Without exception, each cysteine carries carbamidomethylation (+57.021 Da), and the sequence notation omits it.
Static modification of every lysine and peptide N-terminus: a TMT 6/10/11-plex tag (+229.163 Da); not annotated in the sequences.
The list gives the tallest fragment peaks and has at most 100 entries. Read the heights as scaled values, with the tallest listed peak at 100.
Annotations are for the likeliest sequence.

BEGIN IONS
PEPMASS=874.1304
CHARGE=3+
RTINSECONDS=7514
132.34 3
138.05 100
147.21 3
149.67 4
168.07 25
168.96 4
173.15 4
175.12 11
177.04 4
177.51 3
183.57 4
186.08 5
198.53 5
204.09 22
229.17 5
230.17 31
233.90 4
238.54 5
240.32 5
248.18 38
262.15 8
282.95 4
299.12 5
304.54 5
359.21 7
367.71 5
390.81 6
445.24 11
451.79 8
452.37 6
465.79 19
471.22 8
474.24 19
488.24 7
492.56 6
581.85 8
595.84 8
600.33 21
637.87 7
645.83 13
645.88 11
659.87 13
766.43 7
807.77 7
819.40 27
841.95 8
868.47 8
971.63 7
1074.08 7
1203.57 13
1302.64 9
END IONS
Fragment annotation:
  175.12 y1
  262.15 y2
  488.24 y4
  819.40 y7
  1203.57 y11
  1302.64 y12
  1074.08 y17++
  359.21 b1
  474.24 b2
  465.79 b4++
  595.84 b6++
  659.87 b7++
  766.43 b9++
  471.22 y4-NH3
  230.17 cleaved tag
First choice: EDVKPYQVNGVNPAYPESR (confidence 0.99)
Modified residues: only the fixed ones | Formula: C111[13C]8H184N28[15N]2O36 | Monoisotopic mass: 2619.3699 Da | Share of listed intensity explained: 33% | Bonds covered: 11 of 18 | Organism: Homo sapiens | Residues whose order the peaks leave open: V3-K4, P5-Y6, G10-N12, P13-Y15, P16-E17

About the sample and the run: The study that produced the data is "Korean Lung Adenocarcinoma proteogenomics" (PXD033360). Species: Homo sapiens. The sample: material: lung tissue; clinical group: never-smoker lung adenocarcinoma without EGFR or ALK alteration; extract: tryptic peptides, high-pH reversed-phase fraction, global proteome; fraction: 8. Proteins were subjected to digestion with trypsin. How were the spectra acquired? On Q Exactive, using HCD.